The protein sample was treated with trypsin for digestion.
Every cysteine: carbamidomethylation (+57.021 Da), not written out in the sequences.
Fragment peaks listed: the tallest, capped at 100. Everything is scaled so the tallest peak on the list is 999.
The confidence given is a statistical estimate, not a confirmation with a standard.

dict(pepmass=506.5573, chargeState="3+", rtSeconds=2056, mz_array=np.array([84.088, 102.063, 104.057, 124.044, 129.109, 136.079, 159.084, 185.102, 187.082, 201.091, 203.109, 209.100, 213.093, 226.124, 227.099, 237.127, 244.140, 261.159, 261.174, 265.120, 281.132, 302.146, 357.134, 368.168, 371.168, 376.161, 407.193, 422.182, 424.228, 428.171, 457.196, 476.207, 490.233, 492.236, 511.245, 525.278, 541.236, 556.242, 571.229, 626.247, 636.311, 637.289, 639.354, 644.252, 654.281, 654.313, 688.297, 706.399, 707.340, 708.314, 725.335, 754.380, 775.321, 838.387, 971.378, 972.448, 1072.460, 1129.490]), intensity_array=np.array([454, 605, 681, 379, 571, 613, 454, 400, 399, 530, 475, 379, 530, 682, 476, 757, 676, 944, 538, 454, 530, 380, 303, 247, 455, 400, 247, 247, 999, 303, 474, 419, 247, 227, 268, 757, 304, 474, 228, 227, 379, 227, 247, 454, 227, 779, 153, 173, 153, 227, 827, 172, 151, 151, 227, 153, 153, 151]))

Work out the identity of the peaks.
m/z 261.159: y2+ +NK
m/z 424.228: y3+ +Y
m/z 525.278: y4+ +T
m/z 654.313: y5+ +E
m/z 725.335: y6+ +A
m/z 971.378: y8+ +DM
m/z 1072.460: y9+ +T
m/z 1129.490: y10+ +G
m/z 244.140: y2-NH3+
m/z 407.193: y3-NH3+
m/z 636.311: y5-H2O+
m/z 637.289: y5-NH3+
m/z 707.340: y6-H2O+
m/z 708.314: y6-NH3+
m/z 838.387: y7-H2O+
m/z 556.242: y10-H2O++
m/z 371.168: b4-H2O+
m/z 428.171: b5-H2O+
m/z 644.252: b7-H2O+
m/z 775.321: b8-H2O+
m/z 136.079: imm. Y

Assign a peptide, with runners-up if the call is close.
GETTGTDMAETYNK, very high, 99%